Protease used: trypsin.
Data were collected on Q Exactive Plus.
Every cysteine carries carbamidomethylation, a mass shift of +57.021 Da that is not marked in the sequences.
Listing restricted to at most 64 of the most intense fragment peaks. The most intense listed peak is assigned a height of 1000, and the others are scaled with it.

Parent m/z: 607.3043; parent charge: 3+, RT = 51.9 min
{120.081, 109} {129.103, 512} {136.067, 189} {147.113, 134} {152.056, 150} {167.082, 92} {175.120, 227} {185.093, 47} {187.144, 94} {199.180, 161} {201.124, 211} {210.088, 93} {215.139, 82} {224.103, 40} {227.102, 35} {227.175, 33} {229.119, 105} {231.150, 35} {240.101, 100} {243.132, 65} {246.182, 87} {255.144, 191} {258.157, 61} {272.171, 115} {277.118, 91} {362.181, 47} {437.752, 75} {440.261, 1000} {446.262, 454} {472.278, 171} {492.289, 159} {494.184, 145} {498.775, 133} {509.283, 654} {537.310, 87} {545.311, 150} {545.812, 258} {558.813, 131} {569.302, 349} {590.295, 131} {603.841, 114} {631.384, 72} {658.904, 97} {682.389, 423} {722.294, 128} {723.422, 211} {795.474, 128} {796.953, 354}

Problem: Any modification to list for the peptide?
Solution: Yes, phosphorylation on Y3.

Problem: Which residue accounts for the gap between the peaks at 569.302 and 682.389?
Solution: The residue mass of leucine or isoleucine (L/I) is 113.084, which matches the gap of 113.087.

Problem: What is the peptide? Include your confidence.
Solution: IHY[+79.9663]LDTTTLIEPAPR
Assignment confidence: 98%

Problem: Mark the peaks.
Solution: 175.120 -> y1, 272.171 -> y2, 440.261 -> y4, 569.302 -> y5, 682.389 -> y6, 795.474 -> y7, 494.184 -> b3, 722.294 -> b5, 255.144 -> y2-NH3

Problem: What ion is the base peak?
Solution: The m/z 440.261 peak is y4, meaning the last 4 residues (PAPR), charge 1+.